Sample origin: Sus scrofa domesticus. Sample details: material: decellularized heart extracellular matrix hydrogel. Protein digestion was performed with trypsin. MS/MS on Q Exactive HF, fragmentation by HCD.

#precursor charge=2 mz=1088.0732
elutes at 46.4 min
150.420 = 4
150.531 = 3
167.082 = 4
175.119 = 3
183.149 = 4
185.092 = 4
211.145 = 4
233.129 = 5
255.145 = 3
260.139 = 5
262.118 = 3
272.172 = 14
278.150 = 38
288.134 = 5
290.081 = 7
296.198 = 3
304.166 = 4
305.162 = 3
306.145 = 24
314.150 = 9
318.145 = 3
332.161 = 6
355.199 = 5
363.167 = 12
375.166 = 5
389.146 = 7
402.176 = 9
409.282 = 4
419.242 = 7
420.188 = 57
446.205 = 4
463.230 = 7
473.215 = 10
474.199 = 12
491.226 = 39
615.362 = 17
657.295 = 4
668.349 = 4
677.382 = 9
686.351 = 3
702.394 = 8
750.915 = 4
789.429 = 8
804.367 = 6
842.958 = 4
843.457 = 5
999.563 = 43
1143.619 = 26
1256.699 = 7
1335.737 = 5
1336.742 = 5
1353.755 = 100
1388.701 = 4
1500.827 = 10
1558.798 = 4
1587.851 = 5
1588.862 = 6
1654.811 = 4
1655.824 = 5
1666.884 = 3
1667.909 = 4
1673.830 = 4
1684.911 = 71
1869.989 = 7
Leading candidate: [+57.0215]-TFGGAPSFPLGSPLSSPVFPR - moderate, 65%; or none of these - very weak, 35%
Neutral mass: 2174.132 Da
Labelled peaks:
  167.082 internal-PS-H2O
  175.119 y1
  183.149 internal-PL-CO
  185.092 internal-PS
  211.145 internal-PL
  255.145 y2-NH3
  262.118 internal-FGG
  272.172 y2
  278.150 a2
  288.134 b2-H2O
  306.145 b2
  314.150 internal-PSF-H2O
  332.161 internal-PSF
  355.199 internal-PLGS
  363.167 b3
  402.176 b4-H2O
  419.242 y3
  420.188 b4
  463.230 a5
  473.215 b5-H2O
  491.226 b5
  615.362 y5
  657.295 b7-H2O
  677.382 y13++
  702.394 y6
  750.915 y14++
  789.429 y7
  804.367 b8-H2O
  842.958 y16++
  843.457 y16++ iso1
  999.563 y9
  1143.619 y11
  1256.699 y12
  1335.737 y13-H2O
  1336.742 y13-H2O iso1
  1353.755 y13
  1500.827 y14
  1587.851 y15
  1588.862 y15 iso1
  1666.884 y16-H2O
  1684.911 y16
  1869.989 y19